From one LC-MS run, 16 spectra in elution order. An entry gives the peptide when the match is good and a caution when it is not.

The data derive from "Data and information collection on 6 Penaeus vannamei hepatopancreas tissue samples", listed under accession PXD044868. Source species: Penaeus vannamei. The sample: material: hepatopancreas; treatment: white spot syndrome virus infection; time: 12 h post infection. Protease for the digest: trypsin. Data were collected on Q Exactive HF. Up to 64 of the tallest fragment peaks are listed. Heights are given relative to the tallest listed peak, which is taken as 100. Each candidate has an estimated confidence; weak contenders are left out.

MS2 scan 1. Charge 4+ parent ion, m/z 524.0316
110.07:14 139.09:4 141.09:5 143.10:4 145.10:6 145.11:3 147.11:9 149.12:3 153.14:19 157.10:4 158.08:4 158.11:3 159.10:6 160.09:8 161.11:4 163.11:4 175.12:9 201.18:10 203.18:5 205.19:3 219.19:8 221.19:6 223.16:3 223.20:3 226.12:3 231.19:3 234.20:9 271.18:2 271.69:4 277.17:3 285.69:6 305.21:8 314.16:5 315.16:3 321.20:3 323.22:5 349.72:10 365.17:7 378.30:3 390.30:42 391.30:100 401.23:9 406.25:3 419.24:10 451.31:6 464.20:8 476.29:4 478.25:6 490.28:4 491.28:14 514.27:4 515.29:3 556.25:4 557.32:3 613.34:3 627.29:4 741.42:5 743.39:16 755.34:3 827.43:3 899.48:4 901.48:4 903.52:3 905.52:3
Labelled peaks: {"175.12": "y1 +R", "556.25": "y4 +HED", "627.29": "y5 +A", "755.34": "y6 +Q", "285.69": "b2^2 +K[+304.2054]H", "349.72": "b3^2 +Q", "406.25": "b4^2 +L", "271.18": "b4^3", "613.34": "b8^2", "277.17": "b2-17^2", "110.07": "immonium H"}
Sequence: K[+304.2054]HQLVEADIQAHEDR
ID confidence: low
Alternative assignments: [+304.2054]-KHQLVEADIQAHEDR (very low)

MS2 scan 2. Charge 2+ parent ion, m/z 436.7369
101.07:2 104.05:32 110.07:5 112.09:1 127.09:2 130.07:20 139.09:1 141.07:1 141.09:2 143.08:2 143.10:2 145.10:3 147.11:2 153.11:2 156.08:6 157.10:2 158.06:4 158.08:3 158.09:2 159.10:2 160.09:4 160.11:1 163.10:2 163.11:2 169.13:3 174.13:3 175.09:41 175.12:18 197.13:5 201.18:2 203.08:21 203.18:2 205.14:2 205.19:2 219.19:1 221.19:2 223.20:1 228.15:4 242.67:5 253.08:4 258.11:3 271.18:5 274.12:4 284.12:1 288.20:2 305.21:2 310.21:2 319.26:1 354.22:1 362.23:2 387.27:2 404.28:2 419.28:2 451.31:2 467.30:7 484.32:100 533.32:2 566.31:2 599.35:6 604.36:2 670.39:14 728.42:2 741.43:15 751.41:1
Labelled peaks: {"175.12": "y1 +R", "288.20": "y2 +L", "387.27": "y3 +V", "484.32": "y4 +P", "242.67": "y4^2", "599.35": "y5 +D", "670.39": "y6 +A", "741.43": "y7 +A", "203.08": "b2 +MA", "274.12": "b3 +A", "158.09": "y1-17", "271.18": "y2-17", "467.30": "y4-17", "175.09": "a2", "143.08": "int AA", "169.13": "int PV-28", "197.13": "int PV", "258.11": "int AAD", "284.12": "int ADP", "310.21": "int PVL", "104.05": "immonium M", "112.09": "immonium R-17"}
Sequence: MAADPVLR
ID confidence: high
Alternative assignments: -
Modifications: none
Order not fixed by the main ion series: none

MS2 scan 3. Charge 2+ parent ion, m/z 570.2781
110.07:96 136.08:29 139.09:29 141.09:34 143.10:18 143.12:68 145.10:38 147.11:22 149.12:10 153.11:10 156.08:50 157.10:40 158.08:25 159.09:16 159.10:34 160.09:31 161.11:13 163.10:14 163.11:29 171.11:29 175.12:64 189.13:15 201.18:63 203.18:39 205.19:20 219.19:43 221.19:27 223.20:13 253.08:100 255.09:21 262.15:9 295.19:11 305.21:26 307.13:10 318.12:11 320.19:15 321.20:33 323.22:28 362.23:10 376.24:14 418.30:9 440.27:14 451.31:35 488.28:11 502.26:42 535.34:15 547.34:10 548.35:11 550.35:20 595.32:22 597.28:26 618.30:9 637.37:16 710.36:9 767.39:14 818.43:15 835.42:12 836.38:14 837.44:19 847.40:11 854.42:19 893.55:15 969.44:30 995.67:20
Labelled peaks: {"175.12": "y1 +R", "597.28": "y4 +YVC[+57.0215]", "710.36": "y5 +I", "767.39": "y6 +G", "854.42": "y7 +S", "969.44": "y8 +D", "171.11": "b2 +AV", "318.12": "y2-17", "143.12": "a2", "136.08": "immonium Y"}
Sequence: AVDSGIYVC[+57.0215]R
ID confidence: high
Alternative assignments: -
Modifications: carbamidomethylation on C9
Species: Penaeus vannamei
Order not fixed by the main ion series: A1-V2, Y7-C9

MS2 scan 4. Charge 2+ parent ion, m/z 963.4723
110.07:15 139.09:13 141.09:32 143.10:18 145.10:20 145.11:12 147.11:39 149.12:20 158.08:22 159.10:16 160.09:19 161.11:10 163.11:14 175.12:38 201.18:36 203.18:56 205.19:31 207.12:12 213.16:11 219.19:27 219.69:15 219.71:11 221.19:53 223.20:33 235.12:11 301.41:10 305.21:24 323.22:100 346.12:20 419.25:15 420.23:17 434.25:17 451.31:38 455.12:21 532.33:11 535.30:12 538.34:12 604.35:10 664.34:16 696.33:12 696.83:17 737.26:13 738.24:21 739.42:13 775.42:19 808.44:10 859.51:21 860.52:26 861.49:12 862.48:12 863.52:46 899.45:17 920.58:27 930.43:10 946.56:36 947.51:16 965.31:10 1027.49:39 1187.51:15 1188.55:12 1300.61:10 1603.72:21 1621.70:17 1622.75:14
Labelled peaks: {"175.12": "y1 +R", "535.30": "y4 +VFN", "664.34": "y5 +E", "930.43": "y7 +HE", "1027.49": "y8 +P", "1187.51": "y9 +C[+57.0215]", "1300.61": "y10 +L", "739.42": "b4", "899.45": "b5 +C[+57.0215]", "696.33": "b9^2", "110.07": "immonium H", "696.83": "b9^2+i"}
Sequence: [+304.2054]-SSFLC[+57.0215]PHEEVFNR
ID confidence: fairly high
Alternative assignments: -
Modifications: an iTRAQ 8-plex tag on the N-terminus and carbamidomethylation on C5
Order not fixed by the main ion series: S1-F3, H7-E8, V10-N12

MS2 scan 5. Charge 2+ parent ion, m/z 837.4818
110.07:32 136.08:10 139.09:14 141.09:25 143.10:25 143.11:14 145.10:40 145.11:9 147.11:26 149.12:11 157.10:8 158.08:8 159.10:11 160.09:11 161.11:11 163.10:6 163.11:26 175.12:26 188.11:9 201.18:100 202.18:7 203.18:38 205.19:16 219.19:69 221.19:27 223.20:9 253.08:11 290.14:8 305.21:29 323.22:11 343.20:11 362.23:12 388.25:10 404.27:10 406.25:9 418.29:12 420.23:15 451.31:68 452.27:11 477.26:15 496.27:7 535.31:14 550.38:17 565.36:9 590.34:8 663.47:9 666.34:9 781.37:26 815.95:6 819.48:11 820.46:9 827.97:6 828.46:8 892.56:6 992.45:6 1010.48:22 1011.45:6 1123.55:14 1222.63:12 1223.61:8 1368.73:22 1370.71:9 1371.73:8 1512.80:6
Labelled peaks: {"451.31": "y1 +K[+304.2054]", "550.38": "y2 +V", "663.47": "y3 +L", "892.56": "y5 +TQ", "406.25": "b1 +[+304.2054]-T", "535.31": "b2 +E", "666.34": "b3 +M", "781.37": "b4 +D", "1010.48": "b6 +TQ", "1123.55": "b7 +L", "1222.63": "b8 +V", "992.45": "b6-18", "827.97": "prec-18^2", "828.46": "prec-17^2", "343.20": "int TQL"}
Sequence: [+304.2054]-TEMDTQLVK[+304.2054] isolated at M+1
ID confidence: fairly high
Alternative assignments: -
Modifications: an iTRAQ 8-plex tag on the N-terminus and an iTRAQ 8-plex tag on K9
Species: Penaeus vannamei
Order not fixed by the main ion series: T5-Q6

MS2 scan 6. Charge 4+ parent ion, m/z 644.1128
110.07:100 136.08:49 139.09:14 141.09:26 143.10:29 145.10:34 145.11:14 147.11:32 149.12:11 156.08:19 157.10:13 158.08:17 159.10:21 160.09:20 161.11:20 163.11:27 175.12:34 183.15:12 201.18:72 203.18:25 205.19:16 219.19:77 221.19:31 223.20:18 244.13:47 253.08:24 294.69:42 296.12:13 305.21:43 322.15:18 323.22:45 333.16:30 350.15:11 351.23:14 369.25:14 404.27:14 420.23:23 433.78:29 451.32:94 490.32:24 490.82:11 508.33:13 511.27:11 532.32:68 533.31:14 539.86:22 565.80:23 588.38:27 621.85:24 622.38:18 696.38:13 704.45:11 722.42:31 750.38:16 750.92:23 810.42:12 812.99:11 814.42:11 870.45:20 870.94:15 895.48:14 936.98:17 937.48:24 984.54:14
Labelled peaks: {"451.32": "y1 +K[+304.2054]", "588.38": "y2 +H", "294.69": "y2^2", "351.23": "y3^2 +L", "565.80": "y7^2", "369.25": "b1^2 +[+304.2054]-K[+304.2054]", "433.78": "b2^2 +E", "490.32": "b3^2 +L", "539.86": "b4^2 +V", "722.42": "b7^2 +SYD", "750.92": "b8^2 +G", "936.98": "b11^2 +PC[+57.0215]N[+0.9840]", "870.45": "b10-18^2", "110.07": "immonium H", "136.08": "immonium Y", "937.48": "b11^2+i"}
Sequence: [+304.2054]-K[+304.2054]ELVSYDGPC[+57.0215]N[+0.9840]LHK[+304.2054]
ID confidence: low
Alternative assignments: [+304.2054]-K[+304.2054]ELVSYDGPC[+57.0215]NLHK[+304.2054] isolated at M+1 (very low)

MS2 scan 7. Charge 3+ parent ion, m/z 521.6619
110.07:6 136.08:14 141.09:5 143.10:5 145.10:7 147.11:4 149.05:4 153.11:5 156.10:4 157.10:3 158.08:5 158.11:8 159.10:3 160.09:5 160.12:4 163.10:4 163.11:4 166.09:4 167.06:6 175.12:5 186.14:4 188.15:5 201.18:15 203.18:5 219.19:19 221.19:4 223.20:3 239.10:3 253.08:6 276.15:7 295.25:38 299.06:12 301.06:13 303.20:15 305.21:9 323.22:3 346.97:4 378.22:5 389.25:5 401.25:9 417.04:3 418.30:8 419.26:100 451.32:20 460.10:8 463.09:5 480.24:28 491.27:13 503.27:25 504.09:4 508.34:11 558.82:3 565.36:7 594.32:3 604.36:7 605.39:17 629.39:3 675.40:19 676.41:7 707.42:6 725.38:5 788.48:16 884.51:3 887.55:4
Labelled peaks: {"451.32": "y1 +K[+304.2054]", "508.34": "y2 +G", "605.39": "y3 +P", "303.20": "y3^2", "418.30": "b1 +[+304.2054]-I", "604.36": "b3 +AN[+0.9840]", "675.40": "b4 +A", "788.48": "b5 +I", "887.55": "b6 +V"}
Sequence: [+304.2054]-IAN[+0.9840]AIVAPGK[+304.2054]
ID confidence: high
Alternative assignments: -
Modifications: an iTRAQ 8-plex tag on the N-terminus, deamidation on N3 and an iTRAQ 8-plex tag on K10
Order not fixed by the main ion series: A2-N3

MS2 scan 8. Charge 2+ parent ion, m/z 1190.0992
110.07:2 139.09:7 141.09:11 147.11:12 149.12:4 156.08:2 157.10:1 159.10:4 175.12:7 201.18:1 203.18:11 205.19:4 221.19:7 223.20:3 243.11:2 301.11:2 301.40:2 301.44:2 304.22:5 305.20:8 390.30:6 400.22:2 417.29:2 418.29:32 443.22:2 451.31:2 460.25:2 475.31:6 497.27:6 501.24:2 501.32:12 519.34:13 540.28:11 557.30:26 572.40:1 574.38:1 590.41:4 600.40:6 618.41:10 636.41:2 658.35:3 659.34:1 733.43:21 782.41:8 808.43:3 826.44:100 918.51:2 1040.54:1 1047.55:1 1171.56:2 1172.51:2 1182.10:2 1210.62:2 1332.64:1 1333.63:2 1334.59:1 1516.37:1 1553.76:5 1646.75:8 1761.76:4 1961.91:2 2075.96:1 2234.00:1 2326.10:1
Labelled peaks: {"175.12": "y1 +R", "460.25": "y4 +PST", "557.30": "y5 +P", "658.35": "y6 +T", "826.44": "y8 +PA", "1040.54": "y10 +VD", "1332.64": "y12 +YE", "1646.75": "y15 +GQE", "1761.76": "y16 +N[+0.9840]", "1961.91": "y18 +TV", "418.29": "b1 +[+304.2054]-L", "519.34": "b2 +T", "618.41": "b3 +V", "733.43": "b4 +N[+0.9840]", "918.51": "b6 +GQ", "1047.55": "b7 +E", "1210.62": "b8 +Y", "1553.76": "b11 +EVD", "443.22": "y4-17", "540.28": "y5-17", "808.43": "y8-18", "501.32": "b2-18", "600.40": "b3-18", "390.30": "a1", "590.41": "a3", "301.11": "int N[+0.9840]GQ", "1333.63": "y12+i"}
Sequence: [+304.2054]-LTVN[+0.9840]GQEYEVDPATPPSTR
ID confidence: high
Alternative assignments: -
Modifications: an iTRAQ 8-plex tag on the N-terminus and deamidation on N4
Species: Penaeus vannamei
Order not fixed by the main ion series: G5-Q6, V10-D11, P12-A13, P16-T18

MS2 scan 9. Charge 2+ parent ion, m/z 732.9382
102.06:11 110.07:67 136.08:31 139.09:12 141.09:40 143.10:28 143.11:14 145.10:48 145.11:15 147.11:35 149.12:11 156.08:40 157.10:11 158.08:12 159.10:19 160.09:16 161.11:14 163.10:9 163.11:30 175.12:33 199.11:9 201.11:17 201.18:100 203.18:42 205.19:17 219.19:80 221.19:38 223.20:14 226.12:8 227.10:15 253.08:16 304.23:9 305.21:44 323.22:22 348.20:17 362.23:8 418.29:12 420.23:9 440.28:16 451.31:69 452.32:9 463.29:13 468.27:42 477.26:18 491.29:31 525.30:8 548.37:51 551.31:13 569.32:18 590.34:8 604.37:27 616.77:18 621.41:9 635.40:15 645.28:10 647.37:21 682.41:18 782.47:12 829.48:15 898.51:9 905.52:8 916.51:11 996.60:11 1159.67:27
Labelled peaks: {"451.31": "y1 +K[+304.2054]", "548.37": "y2 +P", "635.40": "y3 +S", "782.47": "y4 +F", "996.60": "y6 +TI", "468.27": "b1 +[+304.2054]-Y", "569.32": "b2 +T", "682.41": "b3 +I", "829.48": "b4 +F", "916.51": "b5 +S", "551.31": "b2-18", "898.51": "b5-18", "440.28": "a1", "136.08": "immonium Y"}
Sequence: [+304.2054]-YTIFSPK[+304.2054] isolated at M+1
ID confidence: high
Alternative assignments: -
Modifications: an iTRAQ 8-plex tag on the N-terminus and an iTRAQ 8-plex tag on K7
Species: Penaeus vannamei
Order not fixed by the main ion series: none

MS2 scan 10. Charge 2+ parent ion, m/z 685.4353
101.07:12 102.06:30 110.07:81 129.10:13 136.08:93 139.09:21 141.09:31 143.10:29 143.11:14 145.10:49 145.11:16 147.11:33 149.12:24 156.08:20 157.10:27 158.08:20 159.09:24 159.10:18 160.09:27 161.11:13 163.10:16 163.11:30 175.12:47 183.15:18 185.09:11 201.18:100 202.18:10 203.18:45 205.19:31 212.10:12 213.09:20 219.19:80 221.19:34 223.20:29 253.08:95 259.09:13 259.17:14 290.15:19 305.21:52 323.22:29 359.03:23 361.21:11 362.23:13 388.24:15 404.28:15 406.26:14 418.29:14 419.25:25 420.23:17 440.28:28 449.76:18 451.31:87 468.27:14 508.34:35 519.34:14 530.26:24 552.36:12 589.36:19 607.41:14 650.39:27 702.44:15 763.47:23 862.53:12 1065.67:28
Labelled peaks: {"451.31": "y1 +K[+304.2054]", "508.34": "y2 +G", "607.41": "y3 +V", "406.26": "b1 +[+304.2054]-T", "519.34": "b2 +L", "650.39": "b3 +M", "763.47": "b4 +L", "862.53": "b5 +V"}
Sequence: [+304.2054]-TLMLVGK[+304.2054]
ID confidence: medium
Alternative assignments: -

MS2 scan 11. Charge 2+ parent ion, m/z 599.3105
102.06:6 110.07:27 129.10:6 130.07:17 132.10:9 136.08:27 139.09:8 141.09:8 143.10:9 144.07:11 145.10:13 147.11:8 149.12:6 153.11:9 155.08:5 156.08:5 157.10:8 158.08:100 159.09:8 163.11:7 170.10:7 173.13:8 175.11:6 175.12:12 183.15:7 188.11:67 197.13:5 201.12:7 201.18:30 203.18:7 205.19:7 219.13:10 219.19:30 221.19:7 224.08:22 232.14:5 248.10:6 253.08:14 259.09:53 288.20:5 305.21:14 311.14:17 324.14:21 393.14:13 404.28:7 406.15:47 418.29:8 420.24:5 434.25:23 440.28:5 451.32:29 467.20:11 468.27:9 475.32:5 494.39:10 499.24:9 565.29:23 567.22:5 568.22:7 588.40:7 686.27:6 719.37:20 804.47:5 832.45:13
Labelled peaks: {"132.10": "y1 +L", "219.13": "y2 +S", "434.25": "b1 +[+304.2054]-E", "565.29": "b2 +M", "719.37": "b4 +PG", "832.45": "b5 +L", "201.12": "y2-18", "102.06": "immonium E", "305.21": "whole tag"}
Sequence: [+304.2054]-EMPGLM[+15.9949]SL
ID confidence: fairly high
Alternative assignments: -
Modifications: an iTRAQ 8-plex tag on the N-terminus and oxidation on M6
Order not fixed by the main ion series: P3-G4

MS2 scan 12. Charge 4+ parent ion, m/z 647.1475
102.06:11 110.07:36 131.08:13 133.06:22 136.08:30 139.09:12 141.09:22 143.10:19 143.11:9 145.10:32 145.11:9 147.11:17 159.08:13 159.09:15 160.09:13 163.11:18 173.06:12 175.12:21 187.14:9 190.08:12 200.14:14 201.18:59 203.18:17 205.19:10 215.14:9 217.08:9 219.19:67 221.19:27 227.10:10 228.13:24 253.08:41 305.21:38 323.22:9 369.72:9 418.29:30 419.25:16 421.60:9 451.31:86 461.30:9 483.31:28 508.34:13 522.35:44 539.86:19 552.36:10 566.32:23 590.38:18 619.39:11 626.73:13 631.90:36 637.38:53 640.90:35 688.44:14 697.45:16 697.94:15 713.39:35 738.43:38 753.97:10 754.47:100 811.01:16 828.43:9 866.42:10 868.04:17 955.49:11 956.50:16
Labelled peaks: {"451.31": "y1 +K[+304.2054]", "522.35": "y2 +A", "637.38": "y3 +N[+0.9840]", "738.43": "y4 +T", "369.72": "y4^2", "418.29": "b1 +[+304.2054]-I", "483.31": "b3^2 +K[+304.2054]D", "539.86": "b4^2 +L", "590.38": "b5^2 +T", "640.90": "b6^2 +T", "697.45": "b7^2 +I", "754.47": "b8^2 +N", "811.01": "b9^2 +I", "868.04": "b10^2 +N", "631.90": "b6-18^2", "688.44": "b7-18^2"}
Sequence: [+304.2054]-IK[+304.2054]DLTTININLTN[+0.9840]AK[+304.2054]
ID confidence: fairly high
Alternative assignments: -
Modifications: an iTRAQ 8-plex tag on the N-terminus, an iTRAQ 8-plex tag on K2, deamidation on N13 and an iTRAQ 8-plex tag on K15
Species: Penaeus vannamei
Order not fixed by the main ion series: K2-D3

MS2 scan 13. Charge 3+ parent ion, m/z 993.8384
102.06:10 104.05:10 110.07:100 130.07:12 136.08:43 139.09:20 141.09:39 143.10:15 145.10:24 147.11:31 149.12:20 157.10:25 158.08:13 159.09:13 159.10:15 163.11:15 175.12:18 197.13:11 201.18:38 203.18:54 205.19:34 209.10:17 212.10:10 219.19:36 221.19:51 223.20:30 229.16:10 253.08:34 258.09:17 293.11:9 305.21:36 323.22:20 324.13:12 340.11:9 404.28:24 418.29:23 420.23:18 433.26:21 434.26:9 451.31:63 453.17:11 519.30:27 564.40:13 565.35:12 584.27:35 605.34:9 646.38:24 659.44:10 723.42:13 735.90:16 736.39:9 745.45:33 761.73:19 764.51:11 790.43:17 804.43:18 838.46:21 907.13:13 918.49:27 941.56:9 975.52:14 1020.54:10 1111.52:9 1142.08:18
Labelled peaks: {"584.27": "y5", "404.28": "b1 +[+304.2054]-V", "519.30": "b2 +D", "605.34": "b5^2 +K[+304.2054]EE", "735.90": "b7^2 +FN", "804.43": "b8^2 +H", "918.49": "b10^2 +LD", "1020.54": "b12^2 +FG", "1142.08": "b14^2 +WG", "324.13": "int HAD", "453.17": "int HADE", "838.46": "int K[+304.2054]EEF", "102.06": "immonium E", "110.07": "immonium H", "159.09": "immonium W"}
Sequence: [+304.2054]-VDK[+304.2054]EEFNHLDFGWGIHADEL
ID confidence: medium
Alternative assignments: -

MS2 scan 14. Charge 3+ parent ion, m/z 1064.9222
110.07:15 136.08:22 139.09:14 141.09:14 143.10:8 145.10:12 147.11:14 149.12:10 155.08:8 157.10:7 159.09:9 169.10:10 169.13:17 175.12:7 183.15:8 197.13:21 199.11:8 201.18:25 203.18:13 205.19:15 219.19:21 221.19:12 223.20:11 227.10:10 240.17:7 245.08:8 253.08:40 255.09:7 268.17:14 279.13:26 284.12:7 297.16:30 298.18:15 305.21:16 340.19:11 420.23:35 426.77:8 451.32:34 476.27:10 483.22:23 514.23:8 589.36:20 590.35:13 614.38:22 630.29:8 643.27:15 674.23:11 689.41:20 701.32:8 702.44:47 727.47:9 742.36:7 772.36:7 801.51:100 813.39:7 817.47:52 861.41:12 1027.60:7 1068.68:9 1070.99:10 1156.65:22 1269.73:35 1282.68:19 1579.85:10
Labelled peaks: {"451.32": "y1 +K[+304.2054]", "614.38": "y2 +Y", "727.47": "y3 +L", "1282.68": "y8", "1579.85": "y11 +PVT", "476.27": "b2 +[+304.2054]-GN", "589.36": "b3 +I", "702.44": "b4 +L", "801.51": "b5 +V", "1068.68": "b8 +PGI", "268.17": "int PGI", "298.18": "int PVT", "136.08": "immonium Y"}
Sequence: [+304.2054]-GNILVPGIMNEVAPVTPEEEALYK[+304.2054] isolated at M+1
ID confidence: fairly high
Alternative assignments: [+304.2054]-GNILVPGIMN[+0.9840]EVAPVTPEEEALYK[+304.2054] (very low)
Modifications: an iTRAQ 8-plex tag on the N-terminus and an iTRAQ 8-plex tag on K24
Order not fixed by the main ion series: G1-N2, P6-I8, M9-A13, P14-T16, P17-A21

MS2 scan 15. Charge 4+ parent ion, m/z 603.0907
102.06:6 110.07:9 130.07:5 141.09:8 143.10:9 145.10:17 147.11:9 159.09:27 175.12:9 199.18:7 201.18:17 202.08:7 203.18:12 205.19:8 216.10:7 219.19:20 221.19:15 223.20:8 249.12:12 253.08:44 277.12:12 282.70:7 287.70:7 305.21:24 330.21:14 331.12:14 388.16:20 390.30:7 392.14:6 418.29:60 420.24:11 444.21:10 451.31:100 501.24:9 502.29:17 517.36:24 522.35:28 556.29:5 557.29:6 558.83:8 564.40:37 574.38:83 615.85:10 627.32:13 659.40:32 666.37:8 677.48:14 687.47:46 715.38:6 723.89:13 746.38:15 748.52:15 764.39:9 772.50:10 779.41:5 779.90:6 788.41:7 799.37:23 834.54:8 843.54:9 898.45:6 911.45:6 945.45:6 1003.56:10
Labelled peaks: {"451.31": "y1 +K[+304.2054]", "522.35": "y2 +A", "330.21": "y3^2 +H", "772.50": "y4 +I", "843.54": "y5 +A", "1003.56": "y6 +C[+57.0215]", "502.29": "y6^2", "558.83": "y7^2 +L", "615.85": "y8^2 +N", "666.37": "y9^2 +T", "723.89": "y10^2 +D", "788.41": "y11^2 +E", "418.29": "b1 +[+304.2054]-L", "517.36": "b2 +V", "574.38": "b3 +G", "687.47": "b4 +L", "834.54": "b5 +F", "715.38": "y10-17^2", "779.41": "y11-18^2", "779.90": "y11-17^2", "390.30": "a1", "216.10": "int TN", "249.12": "int FE-28", "277.12": "int FE", "331.12": "int DTN", "388.16": "int NLC[+57.0215]", "392.14": "int FED", "444.21": "int DTNL", "102.06": "immonium E", "110.07": "immonium H"}
Sequence: [+304.2054]-LVGLFEDTNLC[+57.0215]AIHAK[+304.2054]
ID confidence: high
Alternative assignments: -
Modifications: an iTRAQ 8-plex tag on the N-terminus, carbamidomethylation on C11 and an iTRAQ 8-plex tag on K16
Order not fixed by the main ion series: none

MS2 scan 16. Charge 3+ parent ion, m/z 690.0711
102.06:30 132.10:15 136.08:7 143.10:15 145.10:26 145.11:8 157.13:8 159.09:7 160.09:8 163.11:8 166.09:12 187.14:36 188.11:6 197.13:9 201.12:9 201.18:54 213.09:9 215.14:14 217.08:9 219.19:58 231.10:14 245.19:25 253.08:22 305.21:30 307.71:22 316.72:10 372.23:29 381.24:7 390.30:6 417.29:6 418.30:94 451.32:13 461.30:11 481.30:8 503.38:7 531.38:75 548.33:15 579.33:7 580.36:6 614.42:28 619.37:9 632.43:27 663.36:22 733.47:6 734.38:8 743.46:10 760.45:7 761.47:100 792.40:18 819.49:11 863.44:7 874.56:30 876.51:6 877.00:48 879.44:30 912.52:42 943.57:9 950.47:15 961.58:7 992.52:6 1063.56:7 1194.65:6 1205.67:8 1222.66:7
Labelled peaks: {"132.10": "y1 +L", "245.19": "y2 +I", "1194.65": "y8", "418.30": "b1 +[+304.2054]-L", "531.38": "b2 +I", "632.43": "b3 +T", "761.47": "b4 +E", "874.56": "b5 +L", "961.58": "b6 +S", "1205.67": "b8 +ED", "819.49": "b9^2 +K[+304.2054]", "877.00": "b10^2 +D", "912.52": "b11^2 +A", "614.42": "b3-18", "743.46": "b4-18", "943.57": "b6-18", "390.30": "a1", "503.38": "a2", "187.14": "int IT-28", "197.13": "int IT-18", "201.12": "int LS", "213.09": "int TE-18", "215.14": "int IT", "217.08": "int SE", "231.10": "int TE", "548.33": "int DK[+304.2054]", "663.36": "int DK[+304.2054]D", "792.40": "int EDK[+304.2054]D", "102.06": "immonium E", "305.21": "whole tag"}
Sequence: [+304.2054]-LITELSEDK[+304.2054]DAIL
ID confidence: high
Alternative assignments: -
Modifications: an iTRAQ 8-plex tag on the N-terminus and an iTRAQ 8-plex tag on K9
Order not fixed by the main ion series: E7-D8